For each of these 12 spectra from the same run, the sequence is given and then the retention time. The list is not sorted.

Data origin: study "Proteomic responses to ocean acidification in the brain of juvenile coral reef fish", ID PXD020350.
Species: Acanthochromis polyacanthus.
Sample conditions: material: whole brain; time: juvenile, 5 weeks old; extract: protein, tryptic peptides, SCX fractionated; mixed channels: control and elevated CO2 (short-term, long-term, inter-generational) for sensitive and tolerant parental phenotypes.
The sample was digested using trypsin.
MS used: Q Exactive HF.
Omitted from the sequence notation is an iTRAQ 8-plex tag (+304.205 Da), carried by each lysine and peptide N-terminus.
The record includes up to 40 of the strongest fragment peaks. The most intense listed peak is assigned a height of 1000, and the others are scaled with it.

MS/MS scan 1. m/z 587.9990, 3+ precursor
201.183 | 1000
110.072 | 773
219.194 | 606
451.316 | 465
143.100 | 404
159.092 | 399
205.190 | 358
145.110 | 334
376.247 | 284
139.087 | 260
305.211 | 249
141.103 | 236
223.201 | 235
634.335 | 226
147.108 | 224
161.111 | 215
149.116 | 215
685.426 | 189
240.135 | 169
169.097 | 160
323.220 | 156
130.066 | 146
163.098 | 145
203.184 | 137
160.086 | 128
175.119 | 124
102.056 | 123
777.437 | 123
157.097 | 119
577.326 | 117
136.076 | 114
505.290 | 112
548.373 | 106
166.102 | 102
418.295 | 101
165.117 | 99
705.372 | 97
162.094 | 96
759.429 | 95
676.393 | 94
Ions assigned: {"451.316": "y1", "685.426": "y3", "376.247": "b1", "577.326": "b3", "676.393": "b4", "777.437": "b5", "759.429": "b5-H2O", "110.072": "imm(H)", "159.092": "imm(W)", "305.211": "cleaved tag"}
Call: ANSVTWNPHK
Posterior probability: 99%
tR = 15.0 min

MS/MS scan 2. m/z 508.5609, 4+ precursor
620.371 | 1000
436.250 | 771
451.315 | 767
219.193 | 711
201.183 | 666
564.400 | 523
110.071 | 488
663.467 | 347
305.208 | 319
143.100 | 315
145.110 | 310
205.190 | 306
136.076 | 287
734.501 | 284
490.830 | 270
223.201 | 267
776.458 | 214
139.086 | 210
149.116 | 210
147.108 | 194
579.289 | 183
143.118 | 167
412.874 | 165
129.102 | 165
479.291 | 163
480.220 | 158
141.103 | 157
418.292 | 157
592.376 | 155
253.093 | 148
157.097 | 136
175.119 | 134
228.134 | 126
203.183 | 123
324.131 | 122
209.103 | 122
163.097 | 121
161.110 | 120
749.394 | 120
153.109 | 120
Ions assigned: {"451.315": "y1", "564.400": "y2", "663.467": "y3", "734.501": "y4", "436.250": "b1", "620.371": "b3", "776.458": "b5", "479.291": "a2", "592.376": "a3", "129.102": "int VG-CO", "157.097": "int VG", "209.103": "int HA", "228.134": "int GLG", "253.093": "int DH", "324.131": "int DHA", "110.071": "imm(H)", "305.208": "cleaved tag"}
Call: MALVGLGVDHAVLK
Posterior probability: 99%
tR = 30.7 min

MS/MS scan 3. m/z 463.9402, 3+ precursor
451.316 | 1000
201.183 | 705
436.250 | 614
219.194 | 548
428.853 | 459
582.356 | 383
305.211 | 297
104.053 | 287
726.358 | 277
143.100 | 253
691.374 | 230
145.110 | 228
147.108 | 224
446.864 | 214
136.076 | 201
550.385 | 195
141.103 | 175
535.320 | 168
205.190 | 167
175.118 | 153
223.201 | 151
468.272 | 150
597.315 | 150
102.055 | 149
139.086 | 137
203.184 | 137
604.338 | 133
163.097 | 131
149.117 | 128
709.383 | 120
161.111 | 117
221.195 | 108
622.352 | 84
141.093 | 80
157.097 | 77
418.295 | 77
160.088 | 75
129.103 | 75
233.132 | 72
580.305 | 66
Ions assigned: {"451.316": "y1", "582.356": "y2", "436.250": "b1", "535.320": "b2", "622.352": "b3", "709.383": "b4", "604.338": "b3-H2O", "691.374": "b4-H2O", "104.053": "imm(M)", "305.211": "cleaved tag"}
Call: MVSSVMK
Posterior probability: 99%
tR = 20.1 min

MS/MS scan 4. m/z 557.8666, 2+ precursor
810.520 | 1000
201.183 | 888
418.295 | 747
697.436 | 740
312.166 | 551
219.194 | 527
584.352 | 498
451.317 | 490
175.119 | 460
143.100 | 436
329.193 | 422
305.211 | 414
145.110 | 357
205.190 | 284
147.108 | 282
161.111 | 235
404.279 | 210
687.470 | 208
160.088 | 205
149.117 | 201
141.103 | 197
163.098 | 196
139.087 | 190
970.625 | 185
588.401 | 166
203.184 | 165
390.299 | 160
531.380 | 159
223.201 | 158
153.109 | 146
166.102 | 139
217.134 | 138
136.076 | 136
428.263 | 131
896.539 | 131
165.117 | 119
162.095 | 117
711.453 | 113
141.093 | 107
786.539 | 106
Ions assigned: {"175.119": "y1", "329.193": "y3", "428.263": "y4", "584.352": "y6", "697.436": "y7", "418.295": "b1", "531.380": "b2", "588.401": "b3", "687.470": "b4", "786.539": "b5", "312.166": "y3-NH3", "390.299": "a1", "305.211": "cleaved tag"}
Call: LLGVVPGR
Posterior probability: 99%
tR = 26.1 min

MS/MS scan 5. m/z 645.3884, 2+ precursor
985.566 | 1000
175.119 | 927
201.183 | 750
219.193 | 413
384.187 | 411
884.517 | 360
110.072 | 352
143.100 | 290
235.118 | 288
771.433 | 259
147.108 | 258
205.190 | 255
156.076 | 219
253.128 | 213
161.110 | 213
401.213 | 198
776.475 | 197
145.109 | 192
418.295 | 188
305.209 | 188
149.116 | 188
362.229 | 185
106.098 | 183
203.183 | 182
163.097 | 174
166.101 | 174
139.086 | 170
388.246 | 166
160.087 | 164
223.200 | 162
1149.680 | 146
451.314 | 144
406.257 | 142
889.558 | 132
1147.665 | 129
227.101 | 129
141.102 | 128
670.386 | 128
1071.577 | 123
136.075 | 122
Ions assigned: {"175.119": "y1", "401.213": "y3", "670.386": "y6", "771.433": "y7", "884.517": "y8", "406.257": "b1", "776.475": "b5", "889.558": "b6", "384.187": "y3-NH3", "305.209": "cleaved tag"}
Call: TLTGVLPER
Posterior probability: 99%
tR = 22.7 min

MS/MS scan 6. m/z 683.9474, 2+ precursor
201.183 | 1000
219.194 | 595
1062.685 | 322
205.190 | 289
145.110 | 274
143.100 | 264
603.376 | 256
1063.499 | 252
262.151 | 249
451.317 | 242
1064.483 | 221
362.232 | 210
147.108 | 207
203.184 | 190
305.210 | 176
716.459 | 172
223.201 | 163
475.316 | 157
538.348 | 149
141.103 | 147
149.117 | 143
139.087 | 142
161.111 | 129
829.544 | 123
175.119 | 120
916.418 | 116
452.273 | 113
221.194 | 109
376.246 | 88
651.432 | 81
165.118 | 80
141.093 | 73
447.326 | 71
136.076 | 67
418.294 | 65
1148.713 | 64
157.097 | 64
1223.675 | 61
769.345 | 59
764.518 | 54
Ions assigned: {"451.317": "y1", "538.348": "y2", "651.432": "y3", "764.518": "y4", "362.232": "b1", "475.316": "b2", "603.376": "b3", "716.459": "b4", "829.544": "b5", "447.326": "a2", "305.210": "cleaved tag"}
Call: GLQLLSK
Posterior probability: 98%
tR = 24.2 min

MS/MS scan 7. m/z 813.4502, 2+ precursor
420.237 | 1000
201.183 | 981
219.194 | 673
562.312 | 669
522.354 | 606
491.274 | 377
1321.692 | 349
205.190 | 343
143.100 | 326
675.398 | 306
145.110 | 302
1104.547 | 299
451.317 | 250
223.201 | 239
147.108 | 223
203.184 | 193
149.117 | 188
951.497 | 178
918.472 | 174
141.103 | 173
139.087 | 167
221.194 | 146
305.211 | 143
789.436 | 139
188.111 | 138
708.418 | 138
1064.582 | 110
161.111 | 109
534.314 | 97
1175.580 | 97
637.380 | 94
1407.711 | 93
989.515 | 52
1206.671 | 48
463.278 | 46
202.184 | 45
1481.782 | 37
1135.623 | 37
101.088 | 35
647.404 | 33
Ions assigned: {"451.317": "y1", "522.354": "y2", "637.380": "y3", "708.418": "y4", "951.497": "y6", "1064.582": "y7", "1135.623": "y8", "1206.671": "y9", "420.237": "b1", "491.274": "b2", "562.312": "b3", "675.398": "b4", "789.436": "b5", "918.472": "b6", "989.515": "b7", "1104.547": "b8", "1175.580": "b9", "463.278": "a2", "534.314": "a3", "647.404": "a4", "305.211": "cleaved tag"}
Call: DAAINEADAK
Posterior probability: 99%
tR = 15.4 min

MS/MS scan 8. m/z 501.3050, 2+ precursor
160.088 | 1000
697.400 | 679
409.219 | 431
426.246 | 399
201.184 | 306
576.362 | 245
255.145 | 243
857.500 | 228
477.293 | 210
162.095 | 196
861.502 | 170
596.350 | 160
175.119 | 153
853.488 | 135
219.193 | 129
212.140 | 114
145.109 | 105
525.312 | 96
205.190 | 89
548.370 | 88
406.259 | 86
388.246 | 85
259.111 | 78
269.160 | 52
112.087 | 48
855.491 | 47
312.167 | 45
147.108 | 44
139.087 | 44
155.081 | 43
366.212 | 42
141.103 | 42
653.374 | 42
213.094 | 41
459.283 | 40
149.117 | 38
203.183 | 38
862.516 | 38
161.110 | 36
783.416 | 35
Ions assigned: {"175.119": "y1", "426.246": "y4", "525.312": "y5", "596.350": "y6", "406.259": "b1", "477.293": "b2", "576.362": "b3", "255.145": "y2-NH3", "312.167": "y3-NH3", "409.219": "y4-NH3", "459.283": "b2-H2O", "548.370": "a3", "112.087": "imm(R-NH3)"}
Call: TAVPGPR
Posterior probability: 95%
tR = 10.2 min

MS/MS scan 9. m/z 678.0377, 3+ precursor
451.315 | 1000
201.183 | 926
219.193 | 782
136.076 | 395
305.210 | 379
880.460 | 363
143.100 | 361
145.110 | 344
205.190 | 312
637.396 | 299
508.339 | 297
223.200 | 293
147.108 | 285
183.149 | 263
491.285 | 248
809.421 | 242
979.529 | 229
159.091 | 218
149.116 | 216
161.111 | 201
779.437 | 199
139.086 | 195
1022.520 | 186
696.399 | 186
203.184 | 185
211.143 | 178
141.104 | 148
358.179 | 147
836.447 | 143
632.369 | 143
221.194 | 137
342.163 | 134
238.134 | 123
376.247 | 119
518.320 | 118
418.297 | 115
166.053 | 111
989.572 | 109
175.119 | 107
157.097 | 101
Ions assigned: {"451.315": "y1", "508.339": "y2", "696.399": "y4", "491.285": "b1", "809.421": "b4", "880.460": "b5", "979.529": "b6", "779.437": "y5-CH4SO", "989.572": "y7-CH4SO", "358.179": "int PLM(+15.99)", "159.091": "imm(W)", "305.210": "cleaved tag"}
Call: WFGNAVPLM(+15.99)GMGK
Posterior probability: 98%
tR = 33.1 min

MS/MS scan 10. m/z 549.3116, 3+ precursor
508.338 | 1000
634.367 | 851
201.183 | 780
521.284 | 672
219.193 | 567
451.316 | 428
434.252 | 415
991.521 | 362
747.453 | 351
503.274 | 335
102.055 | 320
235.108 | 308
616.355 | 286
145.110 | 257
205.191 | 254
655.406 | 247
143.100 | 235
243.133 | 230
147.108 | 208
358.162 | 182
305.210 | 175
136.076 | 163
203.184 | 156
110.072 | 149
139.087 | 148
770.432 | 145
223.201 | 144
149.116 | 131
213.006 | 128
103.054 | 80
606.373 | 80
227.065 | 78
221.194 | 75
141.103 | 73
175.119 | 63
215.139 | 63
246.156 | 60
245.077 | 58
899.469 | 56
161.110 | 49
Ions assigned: {"451.316": "y1", "508.338": "y2", "655.406": "y3", "770.432": "y4", "899.469": "y5", "434.252": "b1", "521.284": "b2", "634.367": "b3", "747.453": "b4", "991.521": "b6", "246.156": "y2-NH3++", "503.274": "b2-H2O", "616.355": "b3-H2O", "606.373": "a3", "215.139": "int LE-CO", "227.065": "int ED-H2O", "243.133": "int LE", "245.077": "int ED", "358.162": "int LED", "102.055": "imm(E)", "305.210": "cleaved tag"}
Call: ESILEDFGK
Posterior probability: 99%
tR = 30.4 min

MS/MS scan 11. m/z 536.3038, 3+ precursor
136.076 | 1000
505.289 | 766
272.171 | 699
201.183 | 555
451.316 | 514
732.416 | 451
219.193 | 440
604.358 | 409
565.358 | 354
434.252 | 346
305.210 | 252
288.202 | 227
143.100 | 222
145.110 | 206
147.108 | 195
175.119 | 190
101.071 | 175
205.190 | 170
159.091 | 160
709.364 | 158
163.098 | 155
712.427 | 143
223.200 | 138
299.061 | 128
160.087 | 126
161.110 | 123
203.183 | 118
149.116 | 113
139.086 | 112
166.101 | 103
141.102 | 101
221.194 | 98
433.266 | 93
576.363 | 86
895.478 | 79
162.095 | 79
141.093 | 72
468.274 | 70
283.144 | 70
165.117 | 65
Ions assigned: {"451.316": "y1", "565.358": "y2", "712.427": "y3", "434.252": "b1", "505.289": "b2", "604.358": "b3", "732.416": "b4", "895.478": "b5", "576.363": "a3", "101.071": "imm(Q)", "136.076": "imm(Y)", "305.210": "cleaved tag"}
Call: EAVQYFNK
Posterior probability: 99%
tR = 21.2 min

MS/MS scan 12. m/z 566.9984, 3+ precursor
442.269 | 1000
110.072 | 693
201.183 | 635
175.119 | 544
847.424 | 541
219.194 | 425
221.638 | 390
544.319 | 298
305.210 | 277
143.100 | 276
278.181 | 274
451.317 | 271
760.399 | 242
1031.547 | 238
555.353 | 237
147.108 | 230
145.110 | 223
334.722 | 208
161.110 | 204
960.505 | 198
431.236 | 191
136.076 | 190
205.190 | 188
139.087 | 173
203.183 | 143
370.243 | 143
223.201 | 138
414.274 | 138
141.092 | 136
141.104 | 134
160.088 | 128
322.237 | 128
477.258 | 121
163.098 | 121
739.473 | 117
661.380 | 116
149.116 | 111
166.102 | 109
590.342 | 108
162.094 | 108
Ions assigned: {"175.119": "y1", "431.236": "y4", "544.319": "y5", "760.399": "y7", "847.424": "y8", "960.505": "y9", "1031.547": "y10", "442.269": "b1", "221.638": "b1++", "555.353": "b2", "278.181": "b2++", "334.722": "b3++", "739.473": "b4", "370.243": "b4++", "661.380": "b10-H2O++", "414.274": "a1", "110.072": "imm(H)", "305.210": "cleaved tag"}
Call: HLLALSSELANAR
Posterior probability: 99%
tR = 25.8 min